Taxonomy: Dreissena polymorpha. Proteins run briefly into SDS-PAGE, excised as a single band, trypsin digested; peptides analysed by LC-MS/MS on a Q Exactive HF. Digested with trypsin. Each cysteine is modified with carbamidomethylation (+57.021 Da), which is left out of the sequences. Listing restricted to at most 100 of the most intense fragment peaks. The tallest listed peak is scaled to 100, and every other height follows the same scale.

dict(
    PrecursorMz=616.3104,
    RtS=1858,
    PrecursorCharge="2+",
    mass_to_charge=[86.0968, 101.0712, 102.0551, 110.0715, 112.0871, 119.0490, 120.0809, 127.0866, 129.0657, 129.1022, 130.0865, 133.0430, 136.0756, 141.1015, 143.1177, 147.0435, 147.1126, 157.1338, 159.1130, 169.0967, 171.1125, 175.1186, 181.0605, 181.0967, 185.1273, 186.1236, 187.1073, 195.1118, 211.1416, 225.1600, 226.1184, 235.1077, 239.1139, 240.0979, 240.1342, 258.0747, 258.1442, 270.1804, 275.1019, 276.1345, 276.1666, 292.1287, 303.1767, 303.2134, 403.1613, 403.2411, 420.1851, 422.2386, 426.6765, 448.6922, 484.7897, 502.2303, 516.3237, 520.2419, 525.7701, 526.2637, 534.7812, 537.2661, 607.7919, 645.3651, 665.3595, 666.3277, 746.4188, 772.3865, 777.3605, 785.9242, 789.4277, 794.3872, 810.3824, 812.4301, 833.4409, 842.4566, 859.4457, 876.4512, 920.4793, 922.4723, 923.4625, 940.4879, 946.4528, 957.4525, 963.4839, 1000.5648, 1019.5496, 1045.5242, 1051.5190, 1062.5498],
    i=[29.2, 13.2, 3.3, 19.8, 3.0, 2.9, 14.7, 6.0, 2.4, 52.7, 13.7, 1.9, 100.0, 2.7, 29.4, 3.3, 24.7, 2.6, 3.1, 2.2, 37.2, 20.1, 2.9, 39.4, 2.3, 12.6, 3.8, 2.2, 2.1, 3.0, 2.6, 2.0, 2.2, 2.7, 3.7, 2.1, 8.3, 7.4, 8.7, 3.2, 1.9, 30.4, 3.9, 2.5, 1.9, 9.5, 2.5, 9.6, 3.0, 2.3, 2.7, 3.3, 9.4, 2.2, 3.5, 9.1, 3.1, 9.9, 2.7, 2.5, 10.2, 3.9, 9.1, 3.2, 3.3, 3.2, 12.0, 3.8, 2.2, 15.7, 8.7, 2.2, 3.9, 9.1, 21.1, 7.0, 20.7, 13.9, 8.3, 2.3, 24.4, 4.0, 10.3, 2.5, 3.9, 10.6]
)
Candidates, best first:
* YQQFKDFQK	confident
Mods: none
Mass error: +2.4 ppm
Bonds covered: 8 of 8
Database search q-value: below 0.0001
Protein: RNA helicase (DPMN_152144, A0A9D4J747)
Neutral mass: 1230.606 Da
Order not fixed by the main ion series: none
Identified fragments: 101.0712: imm. Q | 120.0809: imm. F | 129.1022: y1-H2O | 130.0865: y1-NH3 | 136.0756: imm. Y | 147.1126: y1 | 258.1442: y2-NH3 | 275.1019: b2-NH3 | 292.1287: b2 | 403.1613: b3-NH3 | 420.1851: b3 | 422.2386: y3 | 520.2419: y4-NH3 | 525.7701: y8-H2O++ | 526.2637: y8-NH3++ | 534.7812: y8++ | 537.2661: y4 | 607.7919: precursor-NH3++ | 665.3595: y5 | 810.3824: b6 | 812.4301: y6 | 922.4723: y7-H2O | 923.4625: y7-NH3 | 940.4879: y7 | 957.4525: b7 | 1051.5190: y8-NH3